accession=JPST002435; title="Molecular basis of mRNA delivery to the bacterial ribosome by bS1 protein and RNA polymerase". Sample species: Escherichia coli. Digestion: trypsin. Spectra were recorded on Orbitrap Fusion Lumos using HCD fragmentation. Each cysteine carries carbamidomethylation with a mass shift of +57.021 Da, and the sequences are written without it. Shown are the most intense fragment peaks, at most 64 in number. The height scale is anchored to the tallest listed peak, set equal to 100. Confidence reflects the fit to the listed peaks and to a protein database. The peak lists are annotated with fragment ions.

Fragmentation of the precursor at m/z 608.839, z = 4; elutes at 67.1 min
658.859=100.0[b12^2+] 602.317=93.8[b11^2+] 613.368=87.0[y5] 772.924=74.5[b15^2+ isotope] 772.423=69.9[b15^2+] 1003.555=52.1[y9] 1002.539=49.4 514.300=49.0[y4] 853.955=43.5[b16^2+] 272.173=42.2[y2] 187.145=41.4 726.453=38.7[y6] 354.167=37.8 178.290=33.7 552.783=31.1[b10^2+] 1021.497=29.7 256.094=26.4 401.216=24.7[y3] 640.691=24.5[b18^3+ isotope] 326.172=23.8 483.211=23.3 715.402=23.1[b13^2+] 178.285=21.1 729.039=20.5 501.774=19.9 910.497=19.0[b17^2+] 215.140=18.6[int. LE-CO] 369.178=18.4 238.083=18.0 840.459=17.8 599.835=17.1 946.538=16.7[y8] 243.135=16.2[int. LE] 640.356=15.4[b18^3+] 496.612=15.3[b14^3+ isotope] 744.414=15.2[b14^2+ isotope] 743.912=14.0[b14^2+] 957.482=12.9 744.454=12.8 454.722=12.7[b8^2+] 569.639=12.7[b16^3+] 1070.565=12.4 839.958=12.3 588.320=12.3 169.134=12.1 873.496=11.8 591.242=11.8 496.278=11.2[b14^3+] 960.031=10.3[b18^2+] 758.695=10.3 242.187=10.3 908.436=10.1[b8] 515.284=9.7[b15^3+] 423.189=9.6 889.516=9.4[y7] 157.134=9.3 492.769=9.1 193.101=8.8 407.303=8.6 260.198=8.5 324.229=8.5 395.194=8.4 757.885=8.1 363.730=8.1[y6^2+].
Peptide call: RDLNNHSAPVVLLGGYIVLEPR
Match probability: 90%
Formula: C109H178N32O31; Theoretical neutral mass: 2431.3336 Da; Share of listed intensity explained: 62%; Bond coverage: 12 of 21; Neutral mass: 2431.327 Da; Residues the ladder does not order: R1-A8, P9-V10, P21-R22